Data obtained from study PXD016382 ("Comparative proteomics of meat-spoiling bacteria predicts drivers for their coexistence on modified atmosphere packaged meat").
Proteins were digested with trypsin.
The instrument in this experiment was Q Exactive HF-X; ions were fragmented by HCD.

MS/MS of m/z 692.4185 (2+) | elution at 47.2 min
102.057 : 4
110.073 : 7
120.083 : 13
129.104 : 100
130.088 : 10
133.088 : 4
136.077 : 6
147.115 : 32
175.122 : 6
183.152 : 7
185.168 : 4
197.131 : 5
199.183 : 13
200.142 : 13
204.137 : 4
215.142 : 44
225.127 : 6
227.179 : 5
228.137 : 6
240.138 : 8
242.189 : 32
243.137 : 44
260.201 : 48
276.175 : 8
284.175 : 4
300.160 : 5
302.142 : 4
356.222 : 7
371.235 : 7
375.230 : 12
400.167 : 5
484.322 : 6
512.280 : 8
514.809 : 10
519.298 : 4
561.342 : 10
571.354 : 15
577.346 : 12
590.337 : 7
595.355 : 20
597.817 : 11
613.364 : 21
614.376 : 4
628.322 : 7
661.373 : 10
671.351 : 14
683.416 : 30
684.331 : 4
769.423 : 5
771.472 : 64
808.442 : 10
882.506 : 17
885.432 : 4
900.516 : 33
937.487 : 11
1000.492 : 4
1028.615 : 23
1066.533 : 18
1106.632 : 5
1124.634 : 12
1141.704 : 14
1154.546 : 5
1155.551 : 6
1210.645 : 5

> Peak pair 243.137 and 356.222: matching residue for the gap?
The match is leucine or isoleucine (L/I): gap 113.085, residue mass 113.084.

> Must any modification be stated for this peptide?
No, none to report.

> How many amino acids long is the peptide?
It contains 12 residues.

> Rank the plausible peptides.
EILKEPISVDLK (0.99)

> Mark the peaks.
  129.104 y1-H2O
  771.472 y7
  260.201 y2
  215.142 a2
  243.137 b2
  900.516 y8
  147.115 y1
  242.189 y2-H2O
  683.416 parent-H2O++
  1028.615 y9
  613.364 b5
  595.355 b5-H2O
  882.506 y8-H2O
  571.354 y10++
  1141.704 y10
  199.183 IL-CO internal
  1124.634 b10
  375.230 y3
  130.088 y1-NH3
  514.809 y9++
  512.280 PISVD internal
  371.235 LKE internal
  356.222 b3
  225.127 b2-H2O
  484.322 b4
  1106.632 b10-H2O
  227.179 IL internal
  102.057 a1

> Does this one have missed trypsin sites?
Uncut after K4; total 1.

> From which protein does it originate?
protein-serine/threonine phosphatase (CKN69_10850, A0A2R8A1A0, Carnobacterium divergens), residues 206 to 217.